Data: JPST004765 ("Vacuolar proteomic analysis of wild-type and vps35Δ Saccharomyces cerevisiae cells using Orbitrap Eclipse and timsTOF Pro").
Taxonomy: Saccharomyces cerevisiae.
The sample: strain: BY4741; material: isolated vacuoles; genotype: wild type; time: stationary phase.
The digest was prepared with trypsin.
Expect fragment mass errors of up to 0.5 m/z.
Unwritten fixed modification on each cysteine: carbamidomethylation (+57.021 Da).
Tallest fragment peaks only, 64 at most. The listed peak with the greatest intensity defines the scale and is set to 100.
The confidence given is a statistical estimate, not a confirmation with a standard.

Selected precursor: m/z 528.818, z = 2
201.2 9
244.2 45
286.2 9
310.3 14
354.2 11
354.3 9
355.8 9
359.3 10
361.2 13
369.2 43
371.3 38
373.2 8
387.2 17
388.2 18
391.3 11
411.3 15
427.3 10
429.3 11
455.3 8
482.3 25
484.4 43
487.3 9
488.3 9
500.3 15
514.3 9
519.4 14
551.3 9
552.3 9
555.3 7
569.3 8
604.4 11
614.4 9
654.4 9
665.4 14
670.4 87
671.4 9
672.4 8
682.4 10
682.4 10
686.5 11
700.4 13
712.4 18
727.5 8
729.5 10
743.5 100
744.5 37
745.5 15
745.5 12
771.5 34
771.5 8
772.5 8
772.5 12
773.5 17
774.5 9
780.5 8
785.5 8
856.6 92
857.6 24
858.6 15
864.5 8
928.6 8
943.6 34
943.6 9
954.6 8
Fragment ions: 201.2 (b2), 244.2 (y2), 286.2 (a3 or y5(2+)), 371.3 (b4), 682.4 (b7-H2O), 686.5 (y6), 700.4 (b7), 743.5 (y7), 744.5 (y7 isotope), 785.5 (a8), 856.6 (y8), 857.6 (y8 isotope), 943.6 (y9)
Best match: LSIGDLTIPK
Estimated confidence: firm, 98%
PTMs: none
Calculated mass: 1055.6227 Da
From protein: Saccharopepsin (PEP4, P07267)
Observed mass: 1055.621 Da
Specificity: one end was not made by the enzyme